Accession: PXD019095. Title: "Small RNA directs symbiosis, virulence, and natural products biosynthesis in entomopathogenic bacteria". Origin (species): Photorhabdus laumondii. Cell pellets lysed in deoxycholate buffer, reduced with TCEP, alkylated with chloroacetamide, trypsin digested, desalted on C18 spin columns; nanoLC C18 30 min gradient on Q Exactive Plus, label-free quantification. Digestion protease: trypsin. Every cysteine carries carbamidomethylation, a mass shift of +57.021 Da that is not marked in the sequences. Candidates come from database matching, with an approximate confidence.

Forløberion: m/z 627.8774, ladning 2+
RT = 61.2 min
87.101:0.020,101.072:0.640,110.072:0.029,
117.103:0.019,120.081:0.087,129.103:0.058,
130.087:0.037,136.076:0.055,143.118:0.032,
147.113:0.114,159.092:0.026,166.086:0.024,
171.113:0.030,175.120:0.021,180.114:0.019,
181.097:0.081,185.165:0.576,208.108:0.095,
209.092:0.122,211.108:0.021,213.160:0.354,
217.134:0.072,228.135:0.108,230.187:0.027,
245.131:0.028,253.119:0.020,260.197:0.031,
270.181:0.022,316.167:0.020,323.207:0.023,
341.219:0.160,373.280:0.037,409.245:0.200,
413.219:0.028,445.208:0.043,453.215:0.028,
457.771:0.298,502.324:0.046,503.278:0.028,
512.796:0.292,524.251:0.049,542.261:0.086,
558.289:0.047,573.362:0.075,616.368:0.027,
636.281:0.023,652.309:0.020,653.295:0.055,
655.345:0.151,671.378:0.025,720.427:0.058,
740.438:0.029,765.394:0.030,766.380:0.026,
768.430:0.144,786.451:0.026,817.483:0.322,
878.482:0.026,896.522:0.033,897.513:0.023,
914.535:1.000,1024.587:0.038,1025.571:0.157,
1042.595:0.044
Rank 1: IVQPPFAELIK (99%)
Error: +1.5 ppm
Organism: Photorhabdus laumondii
Observed mass: 1253.740 Da
Marked peaks: imm Q 101.07; imm F 120.08; y(1)-H2O 129.10; y(1)-NH3 130.09; y(1) 147.11; a(2) 185.17; b(2) 213.16; internal-PF-CO 217.13; internal-VQ 228.14; internal-PF 245.13; y(2) 260.20; internal-PFA 316.17; b(3)-H2O 323.21; b(3) 341.22; y(3) 373.28; y(7) 2+ 409.25; internal-PPFA 413.22; internal-PFAE 445.21; y(8) 2+ 457.77; y(4) 502.32; y(9)-H2O 2+ 512.80; internal-PPFAE 542.26; internal-PFAEL 558.29; y(5) 573.36; internal-PPFAEL 655.35; internal-PFAELI 671.38; y(6) 720.43; y(7) 817.48; y(8)-H2O 896.52; y(8)-NH3 897.51; y(8) 914.54; y(9)-H2O 1024.59; y(9)-NH3 1025.57; y(9) 1042.60